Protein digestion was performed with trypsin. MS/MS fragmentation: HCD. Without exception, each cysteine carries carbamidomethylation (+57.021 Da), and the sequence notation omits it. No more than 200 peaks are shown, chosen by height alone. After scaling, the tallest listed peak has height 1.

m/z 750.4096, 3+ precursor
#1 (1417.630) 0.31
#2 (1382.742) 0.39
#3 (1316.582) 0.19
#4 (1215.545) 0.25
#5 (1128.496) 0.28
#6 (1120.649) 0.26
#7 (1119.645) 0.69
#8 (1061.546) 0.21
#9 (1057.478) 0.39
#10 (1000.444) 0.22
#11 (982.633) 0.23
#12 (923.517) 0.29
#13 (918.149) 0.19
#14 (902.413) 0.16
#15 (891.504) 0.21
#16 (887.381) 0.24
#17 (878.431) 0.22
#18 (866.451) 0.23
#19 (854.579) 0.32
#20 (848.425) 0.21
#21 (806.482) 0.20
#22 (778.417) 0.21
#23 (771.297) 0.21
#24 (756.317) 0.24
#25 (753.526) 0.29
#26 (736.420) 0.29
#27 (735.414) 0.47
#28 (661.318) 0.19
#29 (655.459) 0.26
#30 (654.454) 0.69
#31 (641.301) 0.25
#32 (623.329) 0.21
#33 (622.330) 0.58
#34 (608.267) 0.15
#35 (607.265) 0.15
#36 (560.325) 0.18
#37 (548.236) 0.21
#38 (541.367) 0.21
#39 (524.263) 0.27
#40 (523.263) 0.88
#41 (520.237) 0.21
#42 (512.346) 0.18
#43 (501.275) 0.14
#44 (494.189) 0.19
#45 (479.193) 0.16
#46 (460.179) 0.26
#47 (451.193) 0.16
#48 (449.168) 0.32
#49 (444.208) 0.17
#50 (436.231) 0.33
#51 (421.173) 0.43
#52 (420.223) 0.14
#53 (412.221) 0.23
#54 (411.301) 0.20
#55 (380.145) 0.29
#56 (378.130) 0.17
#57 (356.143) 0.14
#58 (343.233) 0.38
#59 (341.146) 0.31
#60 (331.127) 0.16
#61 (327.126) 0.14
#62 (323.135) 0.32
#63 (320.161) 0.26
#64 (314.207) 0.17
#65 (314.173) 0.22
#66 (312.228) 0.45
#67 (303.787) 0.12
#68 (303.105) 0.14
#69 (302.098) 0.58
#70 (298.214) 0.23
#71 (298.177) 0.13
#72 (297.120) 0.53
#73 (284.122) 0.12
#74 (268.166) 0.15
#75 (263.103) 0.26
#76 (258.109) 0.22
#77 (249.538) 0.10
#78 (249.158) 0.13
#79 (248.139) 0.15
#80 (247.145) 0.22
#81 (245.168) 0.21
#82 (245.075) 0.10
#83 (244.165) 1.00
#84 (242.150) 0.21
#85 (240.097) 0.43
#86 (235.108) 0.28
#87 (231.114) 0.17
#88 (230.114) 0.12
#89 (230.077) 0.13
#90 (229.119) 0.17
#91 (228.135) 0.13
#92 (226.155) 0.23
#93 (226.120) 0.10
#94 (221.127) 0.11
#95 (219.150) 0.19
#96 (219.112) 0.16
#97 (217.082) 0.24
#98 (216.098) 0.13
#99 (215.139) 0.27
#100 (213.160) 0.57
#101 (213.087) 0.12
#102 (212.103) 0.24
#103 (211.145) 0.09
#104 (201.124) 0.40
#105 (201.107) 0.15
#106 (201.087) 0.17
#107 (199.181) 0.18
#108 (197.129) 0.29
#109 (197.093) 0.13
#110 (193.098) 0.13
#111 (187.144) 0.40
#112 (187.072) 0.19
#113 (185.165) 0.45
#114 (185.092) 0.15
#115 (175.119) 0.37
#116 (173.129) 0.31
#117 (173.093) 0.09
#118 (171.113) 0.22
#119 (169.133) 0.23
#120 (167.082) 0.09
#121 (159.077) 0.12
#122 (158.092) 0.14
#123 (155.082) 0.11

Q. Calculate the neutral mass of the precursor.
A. 2248.207 Da, obtained as 3 × (m/z − 1.00728).

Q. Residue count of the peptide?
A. Length: 20 residues.

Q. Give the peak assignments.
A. y2 +PK = 244.165 | y3 +V = 343.233 | y5 +VV = 541.367 | y6 +I = 654.454 | y7 +V = 753.526 | y8 +T = 854.579 | y9 +Q = 982.633 | b2 +AD = 187.072 | b3 +D = 302.098 | b4 +F = 449.168 | b5 +V = 548.236 | b6 +L = 661.318 | y2-H2O = 226.155 | a2 = 159.077 | a4 = 421.173 | y2 isotope = 245.168 | b3 isotope = 303.105 | y6 isotope = 655.459

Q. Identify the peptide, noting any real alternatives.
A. ADDFVLNSEYLQTVIVVVPK, very strong, 99%
Likely interfering peptide: QFGYLILTTSAGIMDHEEAR, 3+, precursor 751.37. Ions: y1 = 175.119 | y5 = 641.301 | y9 = 1057.478 | y11 = 1215.545 | y12 = 1316.582 | y13 = 1417.630